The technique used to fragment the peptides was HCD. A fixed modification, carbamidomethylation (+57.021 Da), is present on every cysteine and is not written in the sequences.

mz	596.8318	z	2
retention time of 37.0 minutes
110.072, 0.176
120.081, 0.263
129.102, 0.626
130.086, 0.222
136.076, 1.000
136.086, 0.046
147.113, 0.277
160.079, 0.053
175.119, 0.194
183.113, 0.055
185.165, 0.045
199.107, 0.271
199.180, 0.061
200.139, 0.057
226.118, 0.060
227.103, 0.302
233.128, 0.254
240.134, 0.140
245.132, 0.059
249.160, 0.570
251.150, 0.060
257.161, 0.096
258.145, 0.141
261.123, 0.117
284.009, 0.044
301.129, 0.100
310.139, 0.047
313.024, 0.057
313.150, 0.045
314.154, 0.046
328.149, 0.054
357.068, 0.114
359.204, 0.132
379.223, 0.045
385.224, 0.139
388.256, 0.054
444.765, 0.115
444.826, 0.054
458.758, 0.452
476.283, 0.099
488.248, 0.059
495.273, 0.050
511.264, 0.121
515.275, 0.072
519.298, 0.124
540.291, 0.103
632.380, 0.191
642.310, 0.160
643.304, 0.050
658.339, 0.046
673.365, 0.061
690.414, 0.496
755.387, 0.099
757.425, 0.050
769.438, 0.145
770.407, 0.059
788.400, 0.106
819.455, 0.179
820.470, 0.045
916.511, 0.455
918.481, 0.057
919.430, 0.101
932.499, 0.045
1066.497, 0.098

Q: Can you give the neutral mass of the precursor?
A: From (m/z − 1.00728) × 2 we get 1191.649 Da.

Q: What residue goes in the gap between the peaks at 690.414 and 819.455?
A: Here the gap is 129.041, a match for glutamate (E) with its residue mass of 129.043.

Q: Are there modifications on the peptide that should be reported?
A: The answer is no.

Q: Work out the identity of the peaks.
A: 147.11 y1+; 476.28 y4+; 690.41 y6+; 819.46 y7+; 916.51 y8+; 458.76 y8++; 540.29 y9++; 129.10 y1-H2O+; 130.09 y1-NH3+; 249.16 a2+; 199.11 internal PE-CO; 227.10 internal PE; 233.13 internal YP-CO; 261.12 internal YP; 310.14 internal PET-H2O; 328.15 internal PET; 642.31 internal PETLSN; 136.08 imm. Y

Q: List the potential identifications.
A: IYPETLSNKK
Confidence in the match: 0.99

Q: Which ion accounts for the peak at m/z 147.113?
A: m/z 147.113 is identified as y1+, representing the last residue (K), charge 1+.

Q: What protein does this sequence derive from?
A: Synaptotagmin-11 (SYT11, Q9BT88), residues 64 to 73.

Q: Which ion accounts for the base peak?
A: m/z 136.076 represents imm. Y, namely the immonium ion of tyrosine.